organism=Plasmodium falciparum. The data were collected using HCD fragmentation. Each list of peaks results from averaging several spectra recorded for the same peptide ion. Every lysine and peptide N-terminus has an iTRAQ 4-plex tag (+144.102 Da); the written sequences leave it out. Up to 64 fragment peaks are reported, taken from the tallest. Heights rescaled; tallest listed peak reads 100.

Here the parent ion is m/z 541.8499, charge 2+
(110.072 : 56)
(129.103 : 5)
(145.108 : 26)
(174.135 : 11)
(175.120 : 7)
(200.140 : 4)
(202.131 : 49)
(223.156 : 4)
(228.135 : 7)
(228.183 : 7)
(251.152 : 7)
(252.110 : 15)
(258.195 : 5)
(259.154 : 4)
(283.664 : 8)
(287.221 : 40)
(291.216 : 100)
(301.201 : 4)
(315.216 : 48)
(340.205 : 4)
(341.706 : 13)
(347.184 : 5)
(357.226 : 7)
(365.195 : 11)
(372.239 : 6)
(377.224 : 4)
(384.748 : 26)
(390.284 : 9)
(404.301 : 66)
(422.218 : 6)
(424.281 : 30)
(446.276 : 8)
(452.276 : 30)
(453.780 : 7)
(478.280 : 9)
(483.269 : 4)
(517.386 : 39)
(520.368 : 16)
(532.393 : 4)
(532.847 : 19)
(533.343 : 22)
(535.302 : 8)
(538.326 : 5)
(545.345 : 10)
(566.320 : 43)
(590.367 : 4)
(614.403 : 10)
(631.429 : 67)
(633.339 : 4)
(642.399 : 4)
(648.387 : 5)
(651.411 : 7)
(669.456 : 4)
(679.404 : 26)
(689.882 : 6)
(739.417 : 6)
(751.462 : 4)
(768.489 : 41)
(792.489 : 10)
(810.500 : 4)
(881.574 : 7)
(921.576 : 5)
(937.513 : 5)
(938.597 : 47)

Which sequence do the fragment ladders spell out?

Taking the precursor at m/z 541.8499 with its charge of 2+, we get a neutral mass of 1081.685 Da.

Here is the y series, read from the C-terminus and starting from water plus a proton (19.018):
y1 291.216: +272.198 = K(+144.10)
y2 404.301: +113.085 = L/I
y3 517.386: +113.085 = L/I
y4 631.429: +114.043 = N
y5 768.489: +137.060 = H
y6 881.574: +113.085 = L/I
Last y ion to whole peptide (MH+): 201.12 = G with the terminal +144.10

The b series goes from the N-terminus, and its starting value is a proton (1.007):
b1 202.131: +201.124 = G with the terminal +144.10
b2 315.216: +113.085 = L/I
b3 452.276: +137.060 = H
b4 566.320: +114.044 = N
b5 679.404: +113.084 = L/I
b6 792.489: +113.085 = L/I
From the final b ion to the whole peptide (MH+ minus water): 272.19 = K(+144.10)

Sequence matched: GIHNLLK (theoretical mass 1081.685 Da). Telling L from I takes more than these masses.

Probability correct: 99%
Assignments:
mz,ion
291.216,y1
404.301,y2
517.386,y3
631.429,y4
768.489,y5
384.748,y5 2+
881.574,y6
202.131,b1
315.216,b2
452.276,b3
566.320,b4
283.664,b4 2+
679.404,b5
340.205,b5 2+
792.489,b6
614.403,y4-NH3
751.462,y5-NH3
174.135,a1
287.221,a2
424.281,a3
538.326,a4
651.411,a5
532.847,precursor-H2O 2+
533.343,precursor-NH3 2+
200.140,NL-CO internal
223.156,IH-CO internal
228.135,NL internal
251.152,IH internal
252.110,HN internal
365.195,IHN internal
478.280,IHNL internal
110.072,imm(H)
145.108,intact tag